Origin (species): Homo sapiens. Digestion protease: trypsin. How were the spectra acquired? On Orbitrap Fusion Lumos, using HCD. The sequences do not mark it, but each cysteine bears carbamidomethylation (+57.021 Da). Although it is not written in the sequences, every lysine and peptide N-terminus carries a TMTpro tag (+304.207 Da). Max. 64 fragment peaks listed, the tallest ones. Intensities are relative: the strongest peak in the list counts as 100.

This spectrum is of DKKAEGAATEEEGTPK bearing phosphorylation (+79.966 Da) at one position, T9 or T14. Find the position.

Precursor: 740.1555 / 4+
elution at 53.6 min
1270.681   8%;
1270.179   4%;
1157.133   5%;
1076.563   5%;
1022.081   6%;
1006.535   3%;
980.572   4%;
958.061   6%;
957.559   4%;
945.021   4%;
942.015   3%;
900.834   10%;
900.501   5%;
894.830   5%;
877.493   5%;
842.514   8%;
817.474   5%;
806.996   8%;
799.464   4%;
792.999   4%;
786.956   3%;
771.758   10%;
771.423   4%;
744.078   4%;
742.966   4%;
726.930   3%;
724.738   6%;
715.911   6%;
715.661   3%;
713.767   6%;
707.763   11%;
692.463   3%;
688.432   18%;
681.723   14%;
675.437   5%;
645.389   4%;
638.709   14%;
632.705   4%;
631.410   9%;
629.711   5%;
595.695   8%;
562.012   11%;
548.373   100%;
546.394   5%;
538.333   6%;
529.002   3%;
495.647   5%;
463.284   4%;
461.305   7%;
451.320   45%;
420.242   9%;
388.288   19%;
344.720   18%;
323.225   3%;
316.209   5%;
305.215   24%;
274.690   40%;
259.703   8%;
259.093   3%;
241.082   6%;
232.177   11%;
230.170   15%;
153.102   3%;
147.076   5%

The modification resides on T14; written in full, DKKAEGAATEEEGT[+79.9663]PK. There is a fit between b_9+++ at 595.695, b_10+++ at 638.709 and b_11+++ at 681.723 and T14, and none between b_9+++ at 595.695, b_10+++ at 638.709 and b_11+++ at 681.723 and T9.

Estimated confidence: almost certain, 99%
Interpreted peaks:
* 241.082 = internal EE-H2O
* 259.093 = internal EE
* 274.690 = y_2++
* 305.215 = tag ion
* 316.209 = y_3-H3PO4++
* 344.720 = y_4-H3PO4++
* 420.242 = b_1
* 451.320 = y_1
* 495.647 = b_5+++
* 538.333 = b_7+++
* 548.373 = y_2
* 562.012 = b_8+++
* 595.695 = b_9+++
* 631.410 = y_3-H3PO4
* 638.709 = b_10+++
* 681.723 = b_11+++
* 688.432 = y_4-H3PO4
* 715.661 = prec-H3PO4++++
* 715.911 = prec-H3PO4++++ isotope
* 724.738 = b_12+++
* 742.966 = b_5++
* 806.996 = b_7++
* 817.474 = y_5-H3PO4
* 842.514 = b_8++
* 957.559 = b_10++
* 958.061 = b_10++ isotope
* 1022.081 = b_11++